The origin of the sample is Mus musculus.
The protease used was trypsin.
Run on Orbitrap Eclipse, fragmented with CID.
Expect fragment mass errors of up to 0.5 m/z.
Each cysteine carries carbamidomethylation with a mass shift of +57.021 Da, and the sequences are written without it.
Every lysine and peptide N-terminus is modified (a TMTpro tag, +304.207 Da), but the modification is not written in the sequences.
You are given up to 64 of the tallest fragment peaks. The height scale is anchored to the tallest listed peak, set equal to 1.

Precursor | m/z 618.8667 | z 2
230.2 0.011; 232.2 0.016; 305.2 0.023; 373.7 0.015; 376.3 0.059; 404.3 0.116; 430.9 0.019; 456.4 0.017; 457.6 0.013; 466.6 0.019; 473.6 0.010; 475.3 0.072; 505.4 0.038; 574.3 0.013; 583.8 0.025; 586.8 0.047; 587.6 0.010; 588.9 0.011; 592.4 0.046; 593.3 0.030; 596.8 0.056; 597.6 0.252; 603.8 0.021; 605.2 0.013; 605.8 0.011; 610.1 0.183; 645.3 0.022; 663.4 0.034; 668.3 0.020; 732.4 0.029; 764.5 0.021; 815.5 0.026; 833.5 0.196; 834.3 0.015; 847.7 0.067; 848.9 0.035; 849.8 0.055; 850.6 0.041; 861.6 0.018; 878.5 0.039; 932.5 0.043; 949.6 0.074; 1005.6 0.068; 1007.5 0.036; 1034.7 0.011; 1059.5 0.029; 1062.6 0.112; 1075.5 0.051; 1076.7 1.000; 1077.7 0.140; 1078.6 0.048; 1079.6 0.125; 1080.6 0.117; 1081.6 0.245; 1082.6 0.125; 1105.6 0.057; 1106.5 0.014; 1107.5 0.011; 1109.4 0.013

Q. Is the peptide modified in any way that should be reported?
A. None.

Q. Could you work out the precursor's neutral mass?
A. Computed: 1235.719 Da. Method: (m/z − 1.00728) × 2.

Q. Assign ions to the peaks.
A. 833.5 y8; 610.1 precursor-H2O²⁺; 404.3 b1; 1062.6 b8; 949.6 b7; 376.3 a1; 592.4 b3; 932.5 b7-NH3; 878.5 b6; 505.4 b2; 663.4 b4; 732.4 y7; 815.5 y8-H2O; 764.5 b5

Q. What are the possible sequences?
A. VTSATNALR
P(correct): 0.99
Lower-ranked matches: none found

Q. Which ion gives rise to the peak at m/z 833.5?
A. That's y8 at m/z 833.5, in other words the last 8 residues (TSATNALR), charge 1+.

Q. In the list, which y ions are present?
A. y7 and y8.